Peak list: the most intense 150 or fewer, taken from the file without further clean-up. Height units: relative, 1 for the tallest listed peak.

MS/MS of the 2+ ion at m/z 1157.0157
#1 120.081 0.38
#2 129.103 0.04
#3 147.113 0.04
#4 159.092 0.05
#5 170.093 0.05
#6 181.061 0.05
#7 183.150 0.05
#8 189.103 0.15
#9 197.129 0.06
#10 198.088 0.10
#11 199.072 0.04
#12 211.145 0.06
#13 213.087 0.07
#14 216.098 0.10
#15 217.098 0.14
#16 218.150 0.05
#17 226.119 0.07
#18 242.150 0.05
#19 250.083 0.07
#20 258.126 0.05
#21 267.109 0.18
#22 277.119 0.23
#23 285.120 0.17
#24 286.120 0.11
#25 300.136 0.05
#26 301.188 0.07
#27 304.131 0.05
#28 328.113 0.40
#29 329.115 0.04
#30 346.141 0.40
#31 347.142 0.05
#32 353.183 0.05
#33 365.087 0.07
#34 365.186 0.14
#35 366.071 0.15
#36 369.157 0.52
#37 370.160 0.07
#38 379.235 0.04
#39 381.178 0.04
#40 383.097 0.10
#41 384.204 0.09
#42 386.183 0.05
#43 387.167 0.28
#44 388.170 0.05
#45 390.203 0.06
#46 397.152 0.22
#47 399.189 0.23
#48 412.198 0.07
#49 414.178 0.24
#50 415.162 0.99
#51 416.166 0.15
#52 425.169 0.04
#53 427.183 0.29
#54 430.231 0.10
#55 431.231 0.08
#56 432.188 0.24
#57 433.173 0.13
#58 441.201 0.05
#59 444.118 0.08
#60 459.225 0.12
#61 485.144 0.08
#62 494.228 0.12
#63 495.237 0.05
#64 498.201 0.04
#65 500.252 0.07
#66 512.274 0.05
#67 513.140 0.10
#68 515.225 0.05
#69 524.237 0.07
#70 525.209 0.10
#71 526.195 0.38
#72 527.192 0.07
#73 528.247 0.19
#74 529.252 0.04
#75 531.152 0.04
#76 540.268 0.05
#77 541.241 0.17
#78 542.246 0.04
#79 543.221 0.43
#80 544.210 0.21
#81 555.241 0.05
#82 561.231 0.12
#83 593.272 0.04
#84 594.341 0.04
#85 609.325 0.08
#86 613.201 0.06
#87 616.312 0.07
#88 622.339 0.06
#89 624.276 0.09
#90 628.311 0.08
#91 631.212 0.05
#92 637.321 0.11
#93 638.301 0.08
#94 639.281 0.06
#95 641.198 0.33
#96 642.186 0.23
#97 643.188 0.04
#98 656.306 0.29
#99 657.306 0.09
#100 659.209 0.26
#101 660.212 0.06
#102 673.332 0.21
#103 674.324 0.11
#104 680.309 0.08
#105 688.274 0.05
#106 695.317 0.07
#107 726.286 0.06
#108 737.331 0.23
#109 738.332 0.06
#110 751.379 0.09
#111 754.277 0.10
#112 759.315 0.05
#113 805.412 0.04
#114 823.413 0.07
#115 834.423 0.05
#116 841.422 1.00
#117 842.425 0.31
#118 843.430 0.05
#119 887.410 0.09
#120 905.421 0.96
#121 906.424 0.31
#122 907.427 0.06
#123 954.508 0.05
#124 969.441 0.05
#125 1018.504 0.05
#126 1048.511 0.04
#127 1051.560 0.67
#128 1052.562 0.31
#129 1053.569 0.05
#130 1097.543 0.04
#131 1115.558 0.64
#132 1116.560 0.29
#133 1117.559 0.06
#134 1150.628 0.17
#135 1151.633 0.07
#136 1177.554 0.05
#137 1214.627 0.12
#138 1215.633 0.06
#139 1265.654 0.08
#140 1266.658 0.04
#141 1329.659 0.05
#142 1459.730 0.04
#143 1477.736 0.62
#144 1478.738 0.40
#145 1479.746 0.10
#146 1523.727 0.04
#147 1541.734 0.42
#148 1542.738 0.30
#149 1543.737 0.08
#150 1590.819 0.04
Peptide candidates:
1. QSS[Phospho]FEIPDDVPLPAGWEM[Oxidation]AK: 85%
2. QS[Phospho]SFEIPDDVPLPAGWEM[Oxidation]AK: 15%
Localization is not certain.
PTMs: phosphorylation on S3 and oxidation on M18; Theoretical neutral mass: 2312.0072 Da; Precursor error: +4.2 ppm; Taxon: Homo sapiens; Observed mass: 2312.017 Da
Peak labels, taking the likeliest candidate: 120.08 immonium F, 129.10 y1-H2O, 147.11 y1, 159.09 immonium W, 198.09 b2-H2O, 199.07 b2-NH3, 216.10 b2, 218.15 y2, 226.12 PAG internal, 285.12 b3-H3PO4, 301.19 y3-CH4SO, 328.11 PDD internal, 329.12 PDD internal isotope, 365.09 b3-H2O, 365.19 y3, 366.07 b3-NH3, 379.24 PLPA internal, 383.10 b3, 390.20 FEI internal, 412.20 PAGW internal, 427.18 PDDV internal, 430.23 y4-CH4SO, 432.19 b4-H3PO4, 441.20 IPDD internal, 444.12 S[Phospho]FE internal, 494.23 y4, 513.14 b4-NH3, 524.24 PDDVP internal, 531.15 SS[Phospho]FE internal, 541.24 PAGWE internal, 542.25 PAGWE internal isotope, 561.23 b5-H3PO4, 616.31 y5-CH4SO, 622.34 PLPAGW internal, 631.21 a5, 637.32 PDDVPL internal, 641.20 b5-H2O, 642.19 b5-NH3, 643.19 b5-NH3 isotope, 659.21 b5, 660.21 b5 isotope, 673.33 y6-CH4SO, 680.31 y5, 688.27 PAGWEM[Oxidation] internal, 737.33 y6, 738.33 y6 isotope, 754.28 b6-H2O, 841.42 y8-CH4SO, 842.43 y8-CH4SO isotope, 843.43 y8-CH4SO 2nd isotope, 887.41 y8-H2O, 905.42 y8, 906.42 y8 isotope, 907.43 y8 2nd isotope, 954.51 y9-CH4SO, 1018.50 y9, 1051.56 y10-CH4SO, 1052.56 y10-CH4SO isotope, 1053.57 y10-CH4SO 2nd isotope, 1097.54 y10-H2O, 1115.56 y10, 1116.56 y10 isotope, 1117.56 y10 2nd isotope, 1150.63 y11-CH4SO, 1151.63 y11-CH4SO isotope, 1214.63 y11, 1215.63 y11 isotope, 1265.65 y12-CH4SO, 1266.66 y12-CH4SO isotope, 1329.66 y12, 1477.74 y14-CH4SO, 1478.74 y14-CH4SO isotope, 1479.75 y14-CH4SO 2nd isotope, 1523.73 y14-H2O, 1541.73 y14, 1542.74 y14 isotope, 1543.74 y14 2nd isotope, 1590.82 y15-CH4SO

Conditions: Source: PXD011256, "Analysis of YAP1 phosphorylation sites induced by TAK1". The sample is from Homo sapiens. Digestion: trypsin. The fragmentation method was HCD, and the measurements were made on LTQ Orbitrap Elite.